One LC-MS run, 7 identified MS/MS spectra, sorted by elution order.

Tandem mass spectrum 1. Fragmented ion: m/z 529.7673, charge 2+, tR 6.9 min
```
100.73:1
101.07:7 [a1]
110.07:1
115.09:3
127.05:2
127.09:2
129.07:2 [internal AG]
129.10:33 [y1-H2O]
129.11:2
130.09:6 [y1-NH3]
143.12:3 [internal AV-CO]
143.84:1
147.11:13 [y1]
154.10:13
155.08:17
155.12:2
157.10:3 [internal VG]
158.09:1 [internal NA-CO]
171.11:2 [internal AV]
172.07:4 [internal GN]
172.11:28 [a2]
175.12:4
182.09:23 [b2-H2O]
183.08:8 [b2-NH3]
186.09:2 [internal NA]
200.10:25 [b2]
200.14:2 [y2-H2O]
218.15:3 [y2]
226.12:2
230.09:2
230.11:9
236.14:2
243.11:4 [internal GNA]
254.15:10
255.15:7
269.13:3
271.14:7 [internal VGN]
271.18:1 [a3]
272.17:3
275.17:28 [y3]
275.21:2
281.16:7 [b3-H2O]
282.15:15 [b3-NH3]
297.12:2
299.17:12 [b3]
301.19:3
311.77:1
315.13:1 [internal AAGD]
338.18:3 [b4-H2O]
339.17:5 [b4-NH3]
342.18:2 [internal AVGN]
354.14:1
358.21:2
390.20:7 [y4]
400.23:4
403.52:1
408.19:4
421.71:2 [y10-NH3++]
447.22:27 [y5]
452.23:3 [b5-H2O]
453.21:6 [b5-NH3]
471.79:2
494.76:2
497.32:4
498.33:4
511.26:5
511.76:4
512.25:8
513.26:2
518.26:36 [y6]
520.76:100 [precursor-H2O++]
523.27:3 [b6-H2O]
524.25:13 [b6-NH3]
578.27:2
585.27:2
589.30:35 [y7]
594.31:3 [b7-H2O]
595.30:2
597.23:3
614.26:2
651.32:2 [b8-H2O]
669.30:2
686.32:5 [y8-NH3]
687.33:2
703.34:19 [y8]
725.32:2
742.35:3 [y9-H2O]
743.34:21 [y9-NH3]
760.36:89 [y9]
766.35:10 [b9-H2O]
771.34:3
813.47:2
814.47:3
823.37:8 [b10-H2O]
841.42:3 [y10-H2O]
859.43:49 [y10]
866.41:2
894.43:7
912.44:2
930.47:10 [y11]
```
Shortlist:
1. QAVGNAAGDGAK 0.99

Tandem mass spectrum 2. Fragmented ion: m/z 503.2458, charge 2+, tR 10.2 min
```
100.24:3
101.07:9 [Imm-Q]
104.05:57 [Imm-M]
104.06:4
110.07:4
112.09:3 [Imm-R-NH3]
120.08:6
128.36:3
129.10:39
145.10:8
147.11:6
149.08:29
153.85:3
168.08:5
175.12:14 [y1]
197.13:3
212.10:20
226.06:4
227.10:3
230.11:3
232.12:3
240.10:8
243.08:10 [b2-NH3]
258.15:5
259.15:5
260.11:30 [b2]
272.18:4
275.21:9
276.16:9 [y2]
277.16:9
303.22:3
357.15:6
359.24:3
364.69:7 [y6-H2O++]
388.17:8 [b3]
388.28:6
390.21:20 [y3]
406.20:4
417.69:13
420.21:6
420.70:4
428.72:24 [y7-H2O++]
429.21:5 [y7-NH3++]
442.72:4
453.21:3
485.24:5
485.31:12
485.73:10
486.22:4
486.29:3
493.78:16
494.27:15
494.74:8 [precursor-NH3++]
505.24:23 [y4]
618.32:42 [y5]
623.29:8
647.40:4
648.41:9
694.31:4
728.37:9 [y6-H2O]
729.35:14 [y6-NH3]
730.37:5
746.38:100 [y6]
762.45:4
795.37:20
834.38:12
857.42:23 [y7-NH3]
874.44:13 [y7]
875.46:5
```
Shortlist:
1. MQQLDNTR 0.99

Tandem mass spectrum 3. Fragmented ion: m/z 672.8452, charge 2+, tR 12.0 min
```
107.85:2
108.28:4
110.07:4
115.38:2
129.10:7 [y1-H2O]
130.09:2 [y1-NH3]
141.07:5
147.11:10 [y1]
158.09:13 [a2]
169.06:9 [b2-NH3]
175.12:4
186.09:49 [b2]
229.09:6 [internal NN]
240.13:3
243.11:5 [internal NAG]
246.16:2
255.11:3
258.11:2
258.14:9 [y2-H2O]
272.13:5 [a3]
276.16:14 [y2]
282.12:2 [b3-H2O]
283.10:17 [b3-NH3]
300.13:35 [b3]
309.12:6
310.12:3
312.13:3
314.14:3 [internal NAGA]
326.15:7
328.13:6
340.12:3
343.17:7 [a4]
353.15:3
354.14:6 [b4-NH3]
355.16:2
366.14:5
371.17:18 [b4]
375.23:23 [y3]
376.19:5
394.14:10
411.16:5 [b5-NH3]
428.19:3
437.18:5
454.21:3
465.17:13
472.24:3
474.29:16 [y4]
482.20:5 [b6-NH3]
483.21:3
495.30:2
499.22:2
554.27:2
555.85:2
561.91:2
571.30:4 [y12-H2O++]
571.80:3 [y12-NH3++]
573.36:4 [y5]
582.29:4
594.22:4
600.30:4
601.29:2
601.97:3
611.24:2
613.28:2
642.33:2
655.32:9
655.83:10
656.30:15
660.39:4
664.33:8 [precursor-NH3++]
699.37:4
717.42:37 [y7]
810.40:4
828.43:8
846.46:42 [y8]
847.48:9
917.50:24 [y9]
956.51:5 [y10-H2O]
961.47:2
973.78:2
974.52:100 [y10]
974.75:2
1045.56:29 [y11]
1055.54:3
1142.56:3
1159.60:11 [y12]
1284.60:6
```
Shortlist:
1. ANNAGAEGSVVVEK 0.99

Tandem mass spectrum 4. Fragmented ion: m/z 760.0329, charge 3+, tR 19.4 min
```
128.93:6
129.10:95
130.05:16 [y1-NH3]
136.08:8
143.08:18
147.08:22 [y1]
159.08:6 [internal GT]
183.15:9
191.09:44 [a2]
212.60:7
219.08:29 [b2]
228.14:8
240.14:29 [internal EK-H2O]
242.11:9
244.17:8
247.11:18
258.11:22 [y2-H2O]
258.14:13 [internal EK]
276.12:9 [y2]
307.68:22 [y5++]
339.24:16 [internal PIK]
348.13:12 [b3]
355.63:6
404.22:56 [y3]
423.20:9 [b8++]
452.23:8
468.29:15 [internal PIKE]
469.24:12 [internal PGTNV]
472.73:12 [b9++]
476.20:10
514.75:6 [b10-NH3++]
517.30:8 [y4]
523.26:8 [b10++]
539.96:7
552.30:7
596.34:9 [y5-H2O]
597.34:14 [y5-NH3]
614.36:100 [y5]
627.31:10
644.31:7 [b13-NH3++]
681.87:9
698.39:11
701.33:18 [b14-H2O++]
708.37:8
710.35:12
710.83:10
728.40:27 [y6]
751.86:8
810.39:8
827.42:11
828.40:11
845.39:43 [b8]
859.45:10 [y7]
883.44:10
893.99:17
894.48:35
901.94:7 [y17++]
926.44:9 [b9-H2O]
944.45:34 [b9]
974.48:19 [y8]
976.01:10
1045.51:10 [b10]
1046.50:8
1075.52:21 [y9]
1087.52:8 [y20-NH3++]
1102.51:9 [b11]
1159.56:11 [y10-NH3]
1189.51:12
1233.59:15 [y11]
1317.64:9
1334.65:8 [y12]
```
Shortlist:
1. SMEKPGTNVTGTTDMNPIKEQ 0.99

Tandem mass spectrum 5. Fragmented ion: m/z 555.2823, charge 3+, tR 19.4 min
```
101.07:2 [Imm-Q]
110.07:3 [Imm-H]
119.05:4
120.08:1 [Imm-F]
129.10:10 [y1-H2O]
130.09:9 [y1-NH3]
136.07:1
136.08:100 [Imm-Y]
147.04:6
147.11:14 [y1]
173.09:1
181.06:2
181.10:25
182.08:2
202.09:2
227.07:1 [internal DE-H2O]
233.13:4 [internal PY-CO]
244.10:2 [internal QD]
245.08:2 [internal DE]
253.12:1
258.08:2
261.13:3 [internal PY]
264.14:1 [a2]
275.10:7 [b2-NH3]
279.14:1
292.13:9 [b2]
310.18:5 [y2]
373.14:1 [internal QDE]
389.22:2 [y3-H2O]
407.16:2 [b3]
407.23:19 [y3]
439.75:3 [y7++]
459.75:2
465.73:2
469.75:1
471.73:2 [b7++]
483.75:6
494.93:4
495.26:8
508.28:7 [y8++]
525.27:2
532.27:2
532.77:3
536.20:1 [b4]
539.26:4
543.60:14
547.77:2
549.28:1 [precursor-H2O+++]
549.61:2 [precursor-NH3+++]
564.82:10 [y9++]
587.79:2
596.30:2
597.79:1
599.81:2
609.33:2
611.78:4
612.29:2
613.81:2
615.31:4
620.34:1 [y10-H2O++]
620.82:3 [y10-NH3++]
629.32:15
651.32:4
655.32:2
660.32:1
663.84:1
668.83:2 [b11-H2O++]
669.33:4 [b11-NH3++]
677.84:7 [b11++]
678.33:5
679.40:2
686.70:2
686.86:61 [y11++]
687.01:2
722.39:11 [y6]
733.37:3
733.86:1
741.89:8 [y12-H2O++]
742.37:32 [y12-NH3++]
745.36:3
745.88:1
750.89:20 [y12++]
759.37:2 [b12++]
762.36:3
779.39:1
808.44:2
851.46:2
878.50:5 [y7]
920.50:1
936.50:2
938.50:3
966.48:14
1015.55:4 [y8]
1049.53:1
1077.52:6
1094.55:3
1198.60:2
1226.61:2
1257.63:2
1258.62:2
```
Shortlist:
1. YQDELHRPAFPYK 0.99

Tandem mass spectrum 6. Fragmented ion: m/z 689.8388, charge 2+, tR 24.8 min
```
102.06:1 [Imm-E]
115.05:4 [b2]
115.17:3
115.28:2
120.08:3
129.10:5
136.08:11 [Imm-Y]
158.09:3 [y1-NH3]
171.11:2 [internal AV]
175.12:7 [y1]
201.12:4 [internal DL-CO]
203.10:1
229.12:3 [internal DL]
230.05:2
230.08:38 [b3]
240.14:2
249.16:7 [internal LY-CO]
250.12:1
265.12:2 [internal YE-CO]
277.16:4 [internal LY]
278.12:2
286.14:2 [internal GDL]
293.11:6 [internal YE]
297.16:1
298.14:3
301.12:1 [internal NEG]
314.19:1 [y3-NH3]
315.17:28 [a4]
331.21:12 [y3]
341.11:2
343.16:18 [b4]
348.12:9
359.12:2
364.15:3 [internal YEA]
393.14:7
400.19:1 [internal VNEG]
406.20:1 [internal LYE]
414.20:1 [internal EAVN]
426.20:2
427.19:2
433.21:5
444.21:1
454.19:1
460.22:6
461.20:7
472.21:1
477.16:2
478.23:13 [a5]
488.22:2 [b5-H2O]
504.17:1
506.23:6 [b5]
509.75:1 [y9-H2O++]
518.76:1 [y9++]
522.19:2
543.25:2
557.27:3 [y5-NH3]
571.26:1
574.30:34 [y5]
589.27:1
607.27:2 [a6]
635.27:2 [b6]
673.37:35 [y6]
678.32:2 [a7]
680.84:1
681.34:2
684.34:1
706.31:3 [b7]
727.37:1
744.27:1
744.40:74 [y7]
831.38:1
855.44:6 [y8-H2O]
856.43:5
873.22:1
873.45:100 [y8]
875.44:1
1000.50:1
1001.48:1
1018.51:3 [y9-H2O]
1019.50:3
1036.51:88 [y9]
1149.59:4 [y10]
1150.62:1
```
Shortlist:
1. GGDLYEAVNEGVR 0.99

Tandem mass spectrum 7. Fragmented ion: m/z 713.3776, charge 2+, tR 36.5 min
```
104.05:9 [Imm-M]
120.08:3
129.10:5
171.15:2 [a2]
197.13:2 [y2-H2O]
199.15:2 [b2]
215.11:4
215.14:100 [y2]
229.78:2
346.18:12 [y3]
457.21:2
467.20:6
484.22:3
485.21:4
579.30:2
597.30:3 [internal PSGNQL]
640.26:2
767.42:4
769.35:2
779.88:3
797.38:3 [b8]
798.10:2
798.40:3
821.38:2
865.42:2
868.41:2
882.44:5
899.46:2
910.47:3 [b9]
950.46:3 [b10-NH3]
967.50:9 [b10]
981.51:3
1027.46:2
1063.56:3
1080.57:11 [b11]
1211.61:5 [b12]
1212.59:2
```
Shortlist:
1. VVDPSGNQLGIMPV 0.90

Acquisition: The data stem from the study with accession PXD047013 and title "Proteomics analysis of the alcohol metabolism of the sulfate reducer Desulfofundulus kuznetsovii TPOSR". The sample derives from Desulfofundulus sp. TPOSR. Sample conditions: strain: TPOSR (DSM 110707); genome: GCF_011393055.1; material: cells; treatment: methanol (20 mM) as electron donor; time: mid-exponential phase. Proteolysis was carried out with trypsin. Fragmentation: HCD; instrument: Orbitrap Exploris 480.